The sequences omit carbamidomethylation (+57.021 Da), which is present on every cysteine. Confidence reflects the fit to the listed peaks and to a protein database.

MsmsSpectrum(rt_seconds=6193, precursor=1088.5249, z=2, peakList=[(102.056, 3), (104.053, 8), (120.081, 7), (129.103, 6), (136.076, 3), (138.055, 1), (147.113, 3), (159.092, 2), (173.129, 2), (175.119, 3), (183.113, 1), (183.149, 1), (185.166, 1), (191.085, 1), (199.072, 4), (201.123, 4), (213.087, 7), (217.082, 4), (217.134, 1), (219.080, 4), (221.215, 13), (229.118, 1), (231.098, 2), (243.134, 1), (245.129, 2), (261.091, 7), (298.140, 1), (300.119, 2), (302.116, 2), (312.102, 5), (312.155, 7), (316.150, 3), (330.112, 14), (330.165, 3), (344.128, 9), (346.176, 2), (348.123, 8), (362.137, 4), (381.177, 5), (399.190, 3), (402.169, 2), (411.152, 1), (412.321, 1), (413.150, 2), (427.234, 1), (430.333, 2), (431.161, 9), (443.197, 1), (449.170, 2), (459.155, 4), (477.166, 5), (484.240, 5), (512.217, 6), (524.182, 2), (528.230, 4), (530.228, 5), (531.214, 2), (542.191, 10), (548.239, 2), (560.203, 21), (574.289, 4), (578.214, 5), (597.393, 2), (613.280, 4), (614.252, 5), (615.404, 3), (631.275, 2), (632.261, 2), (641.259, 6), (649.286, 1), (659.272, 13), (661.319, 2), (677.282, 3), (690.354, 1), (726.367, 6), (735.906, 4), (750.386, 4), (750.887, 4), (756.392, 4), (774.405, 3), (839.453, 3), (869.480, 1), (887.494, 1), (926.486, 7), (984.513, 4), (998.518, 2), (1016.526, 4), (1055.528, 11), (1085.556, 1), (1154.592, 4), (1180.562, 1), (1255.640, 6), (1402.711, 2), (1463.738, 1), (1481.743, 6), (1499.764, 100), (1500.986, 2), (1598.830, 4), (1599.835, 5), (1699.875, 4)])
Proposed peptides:
1. ESMETVPFTVESLLESSYK - 99%
Calculated mass: 2175.0293 Da
Mass error: +2.7 ppm
Share of listed intensity explained: 72%
Cleavages seen: 15 of 18
Protein match: Eukaryotic translation initiation factor 2-alpha kinase 3 (EIF2AK3, Q9NZJ5)
Location: 169-187
Measured neutral mass: 2175.035 Da
Peaks accounted for: a1 at 102.06, imm(M) at 104.05, imm(F) at 120.08, y1-H2O at 129.10, imm(Y) at 136.08, y1 at 147.11, int(TV-CO) at 173.13, int(TV-H2O) at 183.11, int(SM-CO) at 191.09, b2-H2O at 199.07, int(TV) at 201.12, int(ET-H2O) at 213.09, b2 at 217.08, int(PF-CO) at 217.13, int(SM) at 219.08, int(VE) at 229.12, int(ET) at 231.10, int(LE) at 243.13, int(PF) at 245.13, int(ME) at 261.09, int(VES-H2O) at 298.14, int(ETV-H2O) at 312.16, int(VES) at 316.15, b3-H2O at 330.11, int(ETV) at 330.17, int(MET-H2O) at 344.13, int(PFT) at 346.18, b3 at 348.12, int(MET) at 362.14, a4 at 449.17, b4-H2O at 459.16, b4 at 477.17, y4 at 484.24, b5-H2O at 560.20, int(PFTVE) at 574.29, b5 at 578.21, y5 at 613.28, a6 at 649.29, b6-H2O at 659.27, int(PFTVES) at 661.32, b6 at 677.28, y6 at 726.37, y13++ at 750.39, y13++ isotope at 750.89, y7 at 839.45, y8 at 926.49, y9 at 1055.53, y10 at 1154.59, y11 at 1255.64, y12 at 1402.71, y13-H2O at 1481.74, y13 at 1499.76, y14 at 1598.83, y14 isotope at 1599.84, y15 at 1699.88

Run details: Material from Homo sapiens was analysed. The sample: material: kidney tissue; method: LC-MS/MS, Q Exactive HF. The sample was digested using trypsin. Ions fragmented via HCD.